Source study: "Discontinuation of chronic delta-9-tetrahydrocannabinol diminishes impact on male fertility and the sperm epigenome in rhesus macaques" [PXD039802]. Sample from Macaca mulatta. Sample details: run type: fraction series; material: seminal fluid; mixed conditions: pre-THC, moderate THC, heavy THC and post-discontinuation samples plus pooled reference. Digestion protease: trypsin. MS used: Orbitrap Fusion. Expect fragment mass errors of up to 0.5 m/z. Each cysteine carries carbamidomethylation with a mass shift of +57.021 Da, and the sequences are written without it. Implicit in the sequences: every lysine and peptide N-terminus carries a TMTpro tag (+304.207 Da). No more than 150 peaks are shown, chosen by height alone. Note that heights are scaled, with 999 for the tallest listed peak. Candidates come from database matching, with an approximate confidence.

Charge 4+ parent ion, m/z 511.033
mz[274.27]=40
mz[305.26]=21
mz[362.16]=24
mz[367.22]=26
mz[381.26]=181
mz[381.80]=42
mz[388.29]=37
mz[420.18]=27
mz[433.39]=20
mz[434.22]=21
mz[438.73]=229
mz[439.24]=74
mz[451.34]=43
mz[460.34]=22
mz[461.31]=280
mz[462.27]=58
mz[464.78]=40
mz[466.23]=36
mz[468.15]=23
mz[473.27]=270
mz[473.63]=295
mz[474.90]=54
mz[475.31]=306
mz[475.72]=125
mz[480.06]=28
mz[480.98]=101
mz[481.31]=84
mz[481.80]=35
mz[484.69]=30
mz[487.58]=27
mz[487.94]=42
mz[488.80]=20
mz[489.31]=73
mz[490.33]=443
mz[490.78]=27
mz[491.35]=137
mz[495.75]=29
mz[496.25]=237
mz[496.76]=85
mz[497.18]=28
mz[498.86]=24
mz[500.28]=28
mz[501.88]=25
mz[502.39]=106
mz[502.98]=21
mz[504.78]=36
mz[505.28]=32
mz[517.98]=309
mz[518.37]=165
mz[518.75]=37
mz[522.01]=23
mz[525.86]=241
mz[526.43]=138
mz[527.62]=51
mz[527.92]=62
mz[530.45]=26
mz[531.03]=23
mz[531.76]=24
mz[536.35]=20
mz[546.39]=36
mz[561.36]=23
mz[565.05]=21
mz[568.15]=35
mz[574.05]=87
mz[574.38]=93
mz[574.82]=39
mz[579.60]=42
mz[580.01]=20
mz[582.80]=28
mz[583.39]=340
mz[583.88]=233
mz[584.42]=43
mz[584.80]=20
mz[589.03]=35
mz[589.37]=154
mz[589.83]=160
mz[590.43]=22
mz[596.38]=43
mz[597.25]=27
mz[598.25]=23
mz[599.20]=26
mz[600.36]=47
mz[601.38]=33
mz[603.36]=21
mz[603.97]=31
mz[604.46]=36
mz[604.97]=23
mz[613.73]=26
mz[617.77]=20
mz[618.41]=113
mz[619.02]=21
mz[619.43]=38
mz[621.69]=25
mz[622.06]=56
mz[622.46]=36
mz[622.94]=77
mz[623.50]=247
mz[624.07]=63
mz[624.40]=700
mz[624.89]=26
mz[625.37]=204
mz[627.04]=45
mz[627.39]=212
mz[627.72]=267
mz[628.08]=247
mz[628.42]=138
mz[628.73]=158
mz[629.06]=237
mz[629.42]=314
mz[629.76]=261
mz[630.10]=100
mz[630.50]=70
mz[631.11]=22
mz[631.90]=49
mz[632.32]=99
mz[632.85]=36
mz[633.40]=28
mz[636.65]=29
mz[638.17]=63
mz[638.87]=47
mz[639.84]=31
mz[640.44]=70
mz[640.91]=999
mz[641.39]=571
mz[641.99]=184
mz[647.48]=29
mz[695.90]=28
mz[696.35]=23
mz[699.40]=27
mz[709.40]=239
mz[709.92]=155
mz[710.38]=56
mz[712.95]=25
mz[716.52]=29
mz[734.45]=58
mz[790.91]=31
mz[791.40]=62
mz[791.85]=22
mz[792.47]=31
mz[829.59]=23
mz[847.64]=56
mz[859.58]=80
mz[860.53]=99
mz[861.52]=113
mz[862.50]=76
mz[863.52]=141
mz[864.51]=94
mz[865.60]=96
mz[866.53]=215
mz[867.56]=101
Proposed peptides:
- GVYHDDKQPAFR (confidence 0.99)
Molecular formula: C80[13C]14H143N21[15N]4O25
Calculated mass: 2040.1038 Da
Bond coverage: 8 of 11
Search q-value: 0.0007
Stretches of unproven order: G1-V2, P9-A10, F11-R12
Assigned peaks:
- y(4), 490.33
- y(5), 618.41
- y(6)²⁺, 525.86
- y(7)²⁺, 583.39
- y(8)²⁺, 640.91
- y(9)²⁺, 709.40
- b(2), 461.31
- b(3), 624.40
- b(4)²⁺, 381.26
- b(5)²⁺, 438.73
- b(6)²⁺, 496.25
- b(7)³⁺, 475.31
- b(8)³⁺, 517.98
- b(10)²⁺, 860.53
- b(2) M+1, 462.27